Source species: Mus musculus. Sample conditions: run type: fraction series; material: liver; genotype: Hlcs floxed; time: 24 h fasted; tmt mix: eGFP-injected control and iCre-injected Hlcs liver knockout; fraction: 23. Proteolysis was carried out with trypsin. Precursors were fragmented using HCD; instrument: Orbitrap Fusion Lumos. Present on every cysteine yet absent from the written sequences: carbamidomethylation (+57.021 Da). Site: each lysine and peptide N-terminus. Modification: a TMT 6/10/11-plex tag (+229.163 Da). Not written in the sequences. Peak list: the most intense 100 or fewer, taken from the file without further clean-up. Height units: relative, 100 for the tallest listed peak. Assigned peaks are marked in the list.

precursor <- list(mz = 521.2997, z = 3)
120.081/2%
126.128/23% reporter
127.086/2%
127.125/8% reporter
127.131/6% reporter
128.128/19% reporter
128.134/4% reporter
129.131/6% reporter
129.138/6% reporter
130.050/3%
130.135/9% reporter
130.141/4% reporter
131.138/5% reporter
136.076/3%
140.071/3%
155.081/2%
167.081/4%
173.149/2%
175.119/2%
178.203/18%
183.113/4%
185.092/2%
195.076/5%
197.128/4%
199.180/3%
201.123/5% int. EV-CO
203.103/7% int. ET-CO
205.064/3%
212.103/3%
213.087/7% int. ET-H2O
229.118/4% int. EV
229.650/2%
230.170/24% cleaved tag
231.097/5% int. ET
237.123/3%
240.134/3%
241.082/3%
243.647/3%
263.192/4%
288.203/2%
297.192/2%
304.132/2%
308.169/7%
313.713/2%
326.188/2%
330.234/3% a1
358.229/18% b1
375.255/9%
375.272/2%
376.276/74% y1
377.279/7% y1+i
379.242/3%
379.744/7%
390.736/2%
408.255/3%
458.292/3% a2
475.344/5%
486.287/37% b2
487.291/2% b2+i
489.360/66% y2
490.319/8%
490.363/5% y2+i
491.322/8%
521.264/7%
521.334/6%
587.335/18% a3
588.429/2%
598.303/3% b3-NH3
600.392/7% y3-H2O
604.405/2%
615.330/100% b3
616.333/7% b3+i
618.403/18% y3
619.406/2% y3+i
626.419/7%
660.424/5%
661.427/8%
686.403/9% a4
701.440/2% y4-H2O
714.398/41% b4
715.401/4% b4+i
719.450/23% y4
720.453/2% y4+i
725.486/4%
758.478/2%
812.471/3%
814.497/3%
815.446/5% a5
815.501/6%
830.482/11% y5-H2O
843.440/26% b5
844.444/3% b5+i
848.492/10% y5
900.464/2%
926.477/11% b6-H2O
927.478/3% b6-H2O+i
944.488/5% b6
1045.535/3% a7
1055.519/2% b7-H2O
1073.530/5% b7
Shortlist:
1. QQEVETELK (confidence 0.99)
Mods: only the fixed ones
Intensity explained: 77%
Bond coverage: 8 of 8
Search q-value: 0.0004
Organism: Mus musculus
Measured neutral mass: 1560.877 Da
Order not fixed by the main ion series: none